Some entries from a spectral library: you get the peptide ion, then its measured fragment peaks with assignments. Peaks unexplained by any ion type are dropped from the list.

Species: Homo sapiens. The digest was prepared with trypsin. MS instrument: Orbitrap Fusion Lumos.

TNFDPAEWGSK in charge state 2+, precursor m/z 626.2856
120.081 5 immonium F
129.103 5 y1-H2O
130.086 2 y1-NH3
141.103 4 internal PA-CO
147.113 3 y1
169.098 11 internal PA
188.104 7 a2
198.088 5 b2-H2O
199.073 8 b2-NH3
216.098 58 b2
234.147 2 y2
235.108 2 internal FD-CO
262.119 2 internal NF
263.102 3 internal FD
291.167 7 y3
298.141 5 internal PAE
346.141 5 b3-NH3
363.168 5 b3
377.143 3 internal NFD
387.696 13 y7²⁺
413.171 2 internal DPAE
461.167 7 b4-NH3
477.246 23 y4
484.220 3 internal PAEW
541.241 3 internal PAEWG
606.292 9 y5
617.280 2 p-H2O²⁺
617.781 2 p-NH3²⁺
646.287 2 b6
677.330 5 y6
756.370 5 y7-H2O
774.380 100 y7
889.404 24 y8
1036.475 35 y9
Probability: 0.99

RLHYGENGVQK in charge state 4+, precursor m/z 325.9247
102.055 15 immonium E
110.072 42 immonium H
112.087 13 immonium R-NH3
129.102 76 y1-H2O
130.086 22 y1-NH3
136.076 100 immonium Y
147.113 14 y1
204.129 17 b3²⁺
242.198 13 a2
257.161 30 y2-H2O
258.144 54 y2-NH3
270.193 15 b2
285.663 10 b4²⁺
314.172 24 b5²⁺
378.694 20 b6²⁺
379.259 17 a3
389.243 10 b3-H2O
407.252 80 b3
627.339 11 b5
Probability: 0.99

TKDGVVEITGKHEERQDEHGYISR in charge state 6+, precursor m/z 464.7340
101.071 9 immonium Q
102.055 19 immonium E
110.072 63 immonium H
136.076 32 immonium Y
175.119 36 y1
366.692 25 y6²⁺
375.235 27 y3
422.210 15 y7-H2O²⁺
431.213 17 y7²⁺
501.268 49 b5
538.295 19 y4
552.590 51 y13³⁺
595.325 64 y5
614.295 42 y15³⁺
647.978 100 y16³⁺
685.677 18 y17³⁺
732.380 13 y6
759.858 19 y12²⁺
828.381 45 y13²⁺
Probability: 0.99